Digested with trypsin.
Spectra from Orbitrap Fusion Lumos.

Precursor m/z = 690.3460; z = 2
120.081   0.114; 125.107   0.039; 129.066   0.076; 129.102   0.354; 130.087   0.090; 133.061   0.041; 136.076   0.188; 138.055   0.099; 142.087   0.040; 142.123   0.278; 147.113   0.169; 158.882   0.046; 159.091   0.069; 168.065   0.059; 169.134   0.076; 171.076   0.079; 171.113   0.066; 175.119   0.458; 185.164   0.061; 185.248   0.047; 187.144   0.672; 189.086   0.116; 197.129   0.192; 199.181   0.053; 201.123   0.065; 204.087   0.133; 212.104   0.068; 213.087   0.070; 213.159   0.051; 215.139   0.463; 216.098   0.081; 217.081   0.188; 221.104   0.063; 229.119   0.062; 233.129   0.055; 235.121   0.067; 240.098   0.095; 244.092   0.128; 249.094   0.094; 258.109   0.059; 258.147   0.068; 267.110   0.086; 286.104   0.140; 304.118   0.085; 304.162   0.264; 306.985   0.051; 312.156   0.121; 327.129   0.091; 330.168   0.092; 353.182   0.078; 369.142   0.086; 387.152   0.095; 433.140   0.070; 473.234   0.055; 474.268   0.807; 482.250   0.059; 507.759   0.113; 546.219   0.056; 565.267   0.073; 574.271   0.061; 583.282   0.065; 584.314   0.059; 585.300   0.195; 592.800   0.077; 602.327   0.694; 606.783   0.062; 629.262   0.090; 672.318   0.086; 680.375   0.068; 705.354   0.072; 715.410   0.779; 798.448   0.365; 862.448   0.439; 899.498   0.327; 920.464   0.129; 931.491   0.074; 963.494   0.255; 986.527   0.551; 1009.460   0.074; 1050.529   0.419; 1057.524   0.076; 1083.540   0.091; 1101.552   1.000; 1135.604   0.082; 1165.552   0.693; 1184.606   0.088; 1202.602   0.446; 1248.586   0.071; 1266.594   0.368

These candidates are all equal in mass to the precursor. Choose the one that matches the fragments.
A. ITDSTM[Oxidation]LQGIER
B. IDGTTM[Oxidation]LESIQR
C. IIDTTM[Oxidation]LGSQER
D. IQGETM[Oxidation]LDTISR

Best fit: A

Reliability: almost certain, 99%
What each peak is: y10-CH4SO+ (1101.552); y4+ (474.268); y6+ (715.410); y5+ (602.327); y10+ (1165.552); a2+ (187.144); y9-CH4SO+ (986.527); b2+ (215.139); y1+ (175.119); y11-CH4SO+ (1202.602); y7+ (862.448); y9+ (1050.529); y11+ (1266.594); y7-CH4SO+ (798.448); y8-CH4SO+ (899.498); y2+ (304.162); y8+ (963.494); y5-NH3+ (585.300); b2-H2O+ (197.129); int(TD) (217.081); b3-H2O+ (312.156); int(ST) (189.086); b3+ (330.168); int(ST-H2O) (171.076); y11-H2O+ (1248.586); int(GI) (171.113); y10++ (583.282); y10-H2O++ (574.271); y8++ (482.250); y5-H2O+ (584.314)